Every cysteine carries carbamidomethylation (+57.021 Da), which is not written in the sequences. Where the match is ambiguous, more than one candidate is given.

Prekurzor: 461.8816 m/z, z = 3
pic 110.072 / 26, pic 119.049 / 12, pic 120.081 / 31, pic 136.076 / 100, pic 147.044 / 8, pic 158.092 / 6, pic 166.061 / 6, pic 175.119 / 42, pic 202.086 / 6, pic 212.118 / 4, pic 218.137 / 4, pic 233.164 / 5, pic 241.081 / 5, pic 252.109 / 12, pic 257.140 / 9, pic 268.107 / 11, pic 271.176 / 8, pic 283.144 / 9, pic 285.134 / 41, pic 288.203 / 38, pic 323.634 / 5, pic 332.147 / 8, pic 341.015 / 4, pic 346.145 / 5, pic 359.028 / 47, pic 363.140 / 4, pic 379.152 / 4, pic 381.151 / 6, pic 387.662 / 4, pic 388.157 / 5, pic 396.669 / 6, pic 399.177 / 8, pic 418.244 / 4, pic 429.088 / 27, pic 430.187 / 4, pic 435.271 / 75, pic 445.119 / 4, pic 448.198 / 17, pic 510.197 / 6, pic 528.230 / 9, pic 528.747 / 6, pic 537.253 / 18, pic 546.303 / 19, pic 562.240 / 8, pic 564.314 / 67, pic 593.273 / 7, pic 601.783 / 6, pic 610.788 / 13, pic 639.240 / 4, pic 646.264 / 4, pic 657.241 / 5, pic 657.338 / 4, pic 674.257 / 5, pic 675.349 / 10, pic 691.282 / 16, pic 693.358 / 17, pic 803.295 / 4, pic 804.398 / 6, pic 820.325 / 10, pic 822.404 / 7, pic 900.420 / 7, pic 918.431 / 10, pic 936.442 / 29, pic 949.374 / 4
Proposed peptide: YFHNQ(deam)EEFLR [very strong, 98%]
Mods: deamidation on Q5
Chemical formula: C64H86N16O19
Mass error: -1.8 ppm
Share of listed intensity explained: 75%
Bonds covered: 9 of 9
Protein's organism: Homo sapiens
Order taken from the database: none
Peak labels:
110.07  Imm-H
120.08  Imm-F
136.08  Imm-Y
158.09  y1-NH3
175.12  y1
218.14  y3^2+
252.11  HN internal
257.14  FH-CO internal
271.18  y2-NH3
283.14  a2
285.13  FH internal
288.20  y2
346.15  b5^2+
381.15  HNQ(deam) internal
399.18  FHN internal
418.24  y3-NH3
430.19  b3-H2O
435.27  y3
448.20  b3
510.20  HNQ(deam)E internal
537.25  y8^2+
546.30  y4-H2O
562.24  b4
564.31  y4
601.78  y9-H2O^2+
610.79  y9^2+
674.26  b5-NH3
675.35  y5-H2O
691.28  b5
693.36  y5
803.30  b6-NH3
820.33  b6
822.40  y6
918.43  y7-H2O
936.44  y7
949.37  b7

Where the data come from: The biological source of the sample is Homo sapiens. Protease for the digest: trypsin. Fragmentation was done with HCD.